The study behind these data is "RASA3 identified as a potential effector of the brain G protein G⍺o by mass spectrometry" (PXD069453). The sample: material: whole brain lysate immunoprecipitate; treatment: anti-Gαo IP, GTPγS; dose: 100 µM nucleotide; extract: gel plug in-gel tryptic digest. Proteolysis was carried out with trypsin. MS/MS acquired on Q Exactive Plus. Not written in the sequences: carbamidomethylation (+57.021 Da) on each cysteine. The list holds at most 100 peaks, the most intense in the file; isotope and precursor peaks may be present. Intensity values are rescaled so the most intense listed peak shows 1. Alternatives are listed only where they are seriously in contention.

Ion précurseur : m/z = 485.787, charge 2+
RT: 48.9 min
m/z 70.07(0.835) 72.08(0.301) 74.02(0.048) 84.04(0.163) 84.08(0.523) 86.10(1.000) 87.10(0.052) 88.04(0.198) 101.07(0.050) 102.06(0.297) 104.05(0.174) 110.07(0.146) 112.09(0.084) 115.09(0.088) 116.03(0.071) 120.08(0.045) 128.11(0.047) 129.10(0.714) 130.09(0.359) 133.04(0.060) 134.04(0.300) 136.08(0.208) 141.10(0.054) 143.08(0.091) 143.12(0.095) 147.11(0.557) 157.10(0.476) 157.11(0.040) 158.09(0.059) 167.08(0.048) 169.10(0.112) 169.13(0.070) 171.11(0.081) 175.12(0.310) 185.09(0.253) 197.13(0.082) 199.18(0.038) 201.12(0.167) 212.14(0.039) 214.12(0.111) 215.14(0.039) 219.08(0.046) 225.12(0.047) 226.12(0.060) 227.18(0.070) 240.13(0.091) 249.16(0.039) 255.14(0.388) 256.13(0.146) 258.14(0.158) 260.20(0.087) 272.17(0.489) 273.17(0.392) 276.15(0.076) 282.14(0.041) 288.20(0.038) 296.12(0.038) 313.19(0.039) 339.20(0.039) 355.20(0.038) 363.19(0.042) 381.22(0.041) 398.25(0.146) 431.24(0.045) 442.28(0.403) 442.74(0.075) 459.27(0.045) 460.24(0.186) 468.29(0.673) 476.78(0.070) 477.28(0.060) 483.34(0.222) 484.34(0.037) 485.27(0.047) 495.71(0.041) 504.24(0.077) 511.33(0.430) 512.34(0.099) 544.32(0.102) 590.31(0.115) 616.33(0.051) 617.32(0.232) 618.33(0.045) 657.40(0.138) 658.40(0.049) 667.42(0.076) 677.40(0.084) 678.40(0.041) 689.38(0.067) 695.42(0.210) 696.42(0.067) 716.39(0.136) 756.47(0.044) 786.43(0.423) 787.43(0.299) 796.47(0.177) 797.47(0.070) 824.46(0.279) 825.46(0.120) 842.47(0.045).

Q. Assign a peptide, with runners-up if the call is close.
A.
1) RIQLPSEK: secure

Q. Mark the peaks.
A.
70.07 Imm-P
84.04 Imm-E-H2O
84.08 Imm-K-NH3
86.10 Imm-L/I
87.10 Imm-L/I isotope
101.07 Imm-Q
102.06 Imm-E
112.09 Imm-R-NH3
129.10 y1-H2O
130.09 y1-NH3
147.11 y1
258.14 y2-H2O
276.15 y2
339.20 b6-H2O++
363.19 y3
381.22 b3-NH3
398.25 b3
460.24 y4
476.78 prec-H2O++
477.28 prec-H2O++ isotope
483.34 a4
484.34 a4 isotope
511.33 b4
512.34 b4 isotope
667.42 a6
677.40 b6-H2O
678.40 b6-H2O isotope
695.42 b6
696.42 b6 isotope
796.47 a7
797.47 a7 isotope
824.46 b7
825.46 b7 isotope